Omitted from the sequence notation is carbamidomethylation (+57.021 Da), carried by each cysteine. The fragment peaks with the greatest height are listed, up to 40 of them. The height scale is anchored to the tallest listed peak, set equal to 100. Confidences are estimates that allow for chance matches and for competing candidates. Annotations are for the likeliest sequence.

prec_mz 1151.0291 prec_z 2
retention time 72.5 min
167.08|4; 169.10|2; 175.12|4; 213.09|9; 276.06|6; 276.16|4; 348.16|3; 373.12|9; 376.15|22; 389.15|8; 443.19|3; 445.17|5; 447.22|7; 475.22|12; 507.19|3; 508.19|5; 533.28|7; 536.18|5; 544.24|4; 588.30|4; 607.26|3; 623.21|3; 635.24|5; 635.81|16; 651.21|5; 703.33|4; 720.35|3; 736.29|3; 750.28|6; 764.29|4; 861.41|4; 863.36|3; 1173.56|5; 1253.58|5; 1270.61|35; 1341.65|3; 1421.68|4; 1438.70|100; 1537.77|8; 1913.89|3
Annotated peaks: 175.12: y1, 276.16: y2, 533.28: y4, 861.41: y7, 1173.56: y10, 1270.61: y11, 635.81: y11(2+), 1341.65: y12, 1438.70: y13, 1537.77: y14, 389.15: b3, 764.29: b6, 863.36: b7, 1253.58: y11-NH3, 1421.68: y13-NH3, 736.29: a6, 169.10: internal PA, 213.09: internal PD, 276.06: internal DC, 373.12: internal DCP, 376.15: internal PDY, 475.22: internal PDYV, 536.18: internal CPDY
Leading candidate: IDCPDYVPAPPSQAQEAWTR
Match probability: 99%
Calculated mass: 2300.0532 Da | Bonds covered: 10 of 19 | Residues the ladder does not order: I1-C3, P4-Y6, P11-Q13, A14-E16, A17-W18

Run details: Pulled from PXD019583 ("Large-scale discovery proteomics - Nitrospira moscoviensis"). Organism: Nitrospira moscoviensis. Experimental condition: run type: fraction series; strain: M-1; genome: NZ_CP011801.1; material: cells; medium: NOB mineral salts medium with nitrite; setting: membrane bioreactor, steady state; extract: soluble protein fraction, high pH reversed-phase fractionated; fraction: high pH fraction 4. The enzyme used for digestion was trypsin. Instrument of acquisition: Q Exactive.